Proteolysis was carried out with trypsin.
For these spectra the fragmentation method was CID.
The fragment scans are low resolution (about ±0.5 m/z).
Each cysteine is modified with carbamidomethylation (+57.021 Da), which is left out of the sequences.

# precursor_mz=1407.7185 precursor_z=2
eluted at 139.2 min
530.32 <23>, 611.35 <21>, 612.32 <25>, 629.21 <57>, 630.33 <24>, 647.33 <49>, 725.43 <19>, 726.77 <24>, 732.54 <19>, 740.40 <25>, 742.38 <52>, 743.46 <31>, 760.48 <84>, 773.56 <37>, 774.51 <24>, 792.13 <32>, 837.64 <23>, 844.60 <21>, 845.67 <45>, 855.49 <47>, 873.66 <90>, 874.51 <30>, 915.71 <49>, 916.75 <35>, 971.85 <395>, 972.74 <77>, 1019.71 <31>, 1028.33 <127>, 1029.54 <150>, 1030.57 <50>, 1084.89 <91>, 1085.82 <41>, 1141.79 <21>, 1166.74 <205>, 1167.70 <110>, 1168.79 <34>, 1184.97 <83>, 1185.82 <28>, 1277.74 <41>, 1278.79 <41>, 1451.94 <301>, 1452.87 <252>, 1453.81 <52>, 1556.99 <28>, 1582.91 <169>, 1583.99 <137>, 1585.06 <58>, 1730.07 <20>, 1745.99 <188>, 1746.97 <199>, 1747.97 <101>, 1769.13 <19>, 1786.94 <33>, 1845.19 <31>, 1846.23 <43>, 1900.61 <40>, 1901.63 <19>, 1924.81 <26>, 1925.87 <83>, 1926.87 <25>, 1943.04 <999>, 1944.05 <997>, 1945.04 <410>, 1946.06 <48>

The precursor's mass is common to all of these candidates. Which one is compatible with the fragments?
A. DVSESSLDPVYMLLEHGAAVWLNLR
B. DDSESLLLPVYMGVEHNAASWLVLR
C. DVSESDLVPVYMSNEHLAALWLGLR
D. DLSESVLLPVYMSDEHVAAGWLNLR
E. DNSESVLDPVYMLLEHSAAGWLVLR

Answer: B

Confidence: 99%
Peak identities: {"773.56": "y6", "844.60": "y7 +A", "915.71": "y8 +A", "1029.54": "y9 +N", "1166.74": "y10 +H", "1451.94": "y13 +GVE", "1582.91": "y14 +M", "792.13": "y14²⁺", "1745.99": "y15 +Y", "971.85": "y17²⁺ +PV", "1028.33": "y18²⁺ +L", "1084.89": "y19²⁺ +L", "1184.97": "y21²⁺ +SL", "647.33": "b6", "760.48": "b7 +L", "1277.74": "y11-H2O", "1278.79": "y11-NH3", "629.21": "b6-H2O", "742.38": "b7-H2O", "855.49": "b8-H2O", "1943.04": "a18", "873.66": "b8 or y15²⁺", "743.46": "b7-H2O isotope", "774.51": "y6 isotope", "916.75": "y8 isotope", "1030.57": "y9 isotope", "1167.70": "y10 isotope", "1452.87": "y13 isotope", "1583.99": "y14 isotope", "1746.97": "y15 isotope"}